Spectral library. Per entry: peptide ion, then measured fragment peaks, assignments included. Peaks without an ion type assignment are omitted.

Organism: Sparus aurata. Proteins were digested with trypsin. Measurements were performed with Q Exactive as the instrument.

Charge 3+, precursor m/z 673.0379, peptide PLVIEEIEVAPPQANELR
157.107 6 y1-H2O
171.112 10 internal VA
175.119 17 y1
183.148 11 a2
211.143 25 b2
226.118 8 internal PQ
288.202 20 y2
310.211 20 b3
395.301 10 a4
414.221 23 y7++
423.297 7 b4
462.748 48 y8++
552.339 13 b5
602.321 12 y5
681.381 32 b6
730.381 17 y6
794.462 23 b7
827.434 64 y7
923.508 38 b8
924.487 100 y8
995.525 14 y9
Reliability: very high